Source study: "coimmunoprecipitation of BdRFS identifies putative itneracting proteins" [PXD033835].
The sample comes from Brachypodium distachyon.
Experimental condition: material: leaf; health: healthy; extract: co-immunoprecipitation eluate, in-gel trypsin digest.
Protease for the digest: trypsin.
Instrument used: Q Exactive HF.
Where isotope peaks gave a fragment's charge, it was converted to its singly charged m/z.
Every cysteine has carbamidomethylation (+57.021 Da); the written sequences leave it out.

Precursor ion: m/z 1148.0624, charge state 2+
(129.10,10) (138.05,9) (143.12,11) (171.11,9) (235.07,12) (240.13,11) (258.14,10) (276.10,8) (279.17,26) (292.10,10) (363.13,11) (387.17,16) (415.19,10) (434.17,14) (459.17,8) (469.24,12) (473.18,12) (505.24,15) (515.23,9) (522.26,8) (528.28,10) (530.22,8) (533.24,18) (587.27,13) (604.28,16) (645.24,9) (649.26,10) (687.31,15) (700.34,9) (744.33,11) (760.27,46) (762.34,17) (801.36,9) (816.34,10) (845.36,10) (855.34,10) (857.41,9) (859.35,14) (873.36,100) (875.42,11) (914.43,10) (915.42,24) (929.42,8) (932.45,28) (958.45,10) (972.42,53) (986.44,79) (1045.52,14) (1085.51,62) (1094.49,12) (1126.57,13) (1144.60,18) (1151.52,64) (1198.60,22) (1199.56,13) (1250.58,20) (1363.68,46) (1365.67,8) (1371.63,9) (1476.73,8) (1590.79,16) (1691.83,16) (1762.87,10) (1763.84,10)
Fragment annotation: 279.17 y2 +IF, 1094.49 y10, 1151.52 y11 +G, 1250.58 y12 +V, 1363.68 y13 +L, 1476.73 y14 +I, 1590.79 y15 +N, 1691.83 y16 +T, 1762.87 y17 +A, 171.11 b2 +GI, 258.14 b3 +S, 533.24 b6 +M(ox)GA, 604.28 b7 +A, 932.45 b10 +TNI, 1045.52 b11 +L, 1144.60 b12 +V, 240.13 b3-H2O, 387.17 b4-H2O, 469.24 b6-CH4SO, 515.23 b6-H2O, 687.31 b8-H2O, 801.36 b9-H2O, 914.43 b10-H2O, 915.42 b10-NH3, 1126.57 b12-H2O, 143.12 a2, 505.24 a6, 276.10 internal M(ox)GA, 292.10 internal SM(ox)G, 363.13 internal SM(ox)GA, 459.17 internal DDDI
Suggested sequence: GISM(ox)GAATNILVGGGDKDDDIIF
Posterior probability: 0.99
Formula: C98H159N25O36S
Share of listed intensity explained: 44%
Backbone bonds with an ion: 11 of 22
From protein: V-type proton ATPase subunit D (LOC100824871, I1J2G8)
Position in protein: 248-270
Taxon: Brachypodium distachyon
Measured neutral mass: 2294.110 Da
Order not shown by the fragments: G1-I2, M4-A6, G14-I21, I22-F23